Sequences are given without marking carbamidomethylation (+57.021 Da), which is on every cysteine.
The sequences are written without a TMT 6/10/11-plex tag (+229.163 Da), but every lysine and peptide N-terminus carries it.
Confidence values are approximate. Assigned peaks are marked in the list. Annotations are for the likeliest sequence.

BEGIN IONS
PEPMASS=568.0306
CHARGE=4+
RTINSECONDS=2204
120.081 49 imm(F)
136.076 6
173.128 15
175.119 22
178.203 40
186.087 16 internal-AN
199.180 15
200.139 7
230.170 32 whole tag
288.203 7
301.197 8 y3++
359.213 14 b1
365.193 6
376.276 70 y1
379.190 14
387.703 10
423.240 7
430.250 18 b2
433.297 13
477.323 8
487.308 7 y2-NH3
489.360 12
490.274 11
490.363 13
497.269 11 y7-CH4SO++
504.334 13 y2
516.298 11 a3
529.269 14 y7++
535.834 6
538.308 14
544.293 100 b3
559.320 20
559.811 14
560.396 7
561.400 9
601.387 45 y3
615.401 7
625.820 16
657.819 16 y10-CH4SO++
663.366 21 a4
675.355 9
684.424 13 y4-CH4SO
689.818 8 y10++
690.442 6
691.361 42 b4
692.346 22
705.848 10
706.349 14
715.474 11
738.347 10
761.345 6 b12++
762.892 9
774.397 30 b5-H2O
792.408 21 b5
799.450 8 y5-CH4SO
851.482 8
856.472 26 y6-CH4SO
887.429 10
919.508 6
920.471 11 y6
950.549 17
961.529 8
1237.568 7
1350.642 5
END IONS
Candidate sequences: {"EANFTVSSM(ox)HGDM(ox)PQK": 0.99}
Matched intensity: 57%
Bond coverage: 12 of 15
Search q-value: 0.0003
Order taken from the database: S7-M9, G11-D12

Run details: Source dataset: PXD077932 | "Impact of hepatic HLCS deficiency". Biological source: Mus musculus. The sample: run type: fraction series; material: liver; genotype: Hlcs floxed; time: 24 h fasted; tmt mix: eGFP-injected control and iCre-injected Hlcs liver knockout; fraction: 16. The peptides result from digestion with trypsin. Spectra were recorded on Orbitrap Fusion Lumos using HCD fragmentation.